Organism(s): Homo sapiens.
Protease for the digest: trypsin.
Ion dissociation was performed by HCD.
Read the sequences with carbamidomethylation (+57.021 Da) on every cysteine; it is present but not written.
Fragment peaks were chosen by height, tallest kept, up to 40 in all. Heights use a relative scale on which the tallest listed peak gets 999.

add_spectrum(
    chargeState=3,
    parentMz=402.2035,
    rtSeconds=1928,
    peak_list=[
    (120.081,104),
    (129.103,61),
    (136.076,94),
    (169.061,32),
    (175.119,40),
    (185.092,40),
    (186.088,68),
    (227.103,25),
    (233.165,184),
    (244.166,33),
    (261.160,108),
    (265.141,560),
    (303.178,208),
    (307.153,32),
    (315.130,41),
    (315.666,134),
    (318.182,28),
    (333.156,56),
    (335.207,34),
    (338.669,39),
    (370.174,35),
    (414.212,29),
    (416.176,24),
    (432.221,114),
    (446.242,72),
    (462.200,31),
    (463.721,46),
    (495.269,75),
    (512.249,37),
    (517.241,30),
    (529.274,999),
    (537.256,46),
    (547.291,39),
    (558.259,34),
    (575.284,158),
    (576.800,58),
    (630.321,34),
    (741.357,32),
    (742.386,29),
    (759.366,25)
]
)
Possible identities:
  LFGQETPEQR - very strong
PTMs: none | Elemental formula: C52H81N15O18 | Share of listed intensity explained: 86% | Bond coverage: 8 of 9 | Organism: Homo sapiens | Measured neutral mass: 1203.589 Da
Fragment annotation: 120.081 immonium F | 175.119 y1 | 186.088 internal-GQ | 227.103 internal-PE | 233.165 a2 | 261.160 b2 | 265.141 y4²⁺ | 303.178 y2 | 307.153 y5-NH3²⁺ | 315.130 internal-GQE | 315.666 y5²⁺ | 318.182 b3 | 333.156 internal-FGQ | 414.212 y3-H2O | 416.176 internal-GQET | 432.221 y3 | 446.242 b4 | 462.200 internal-FGQE | 463.721 y8-H2O²⁺ | 512.249 y4-NH3 | 529.274 y4 | 537.256 y9-H2O²⁺ | 547.291 a5 | 558.259 b5-NH3 | 575.284 b5 | 630.321 y5 | 741.357 y6-H2O | 759.366 y6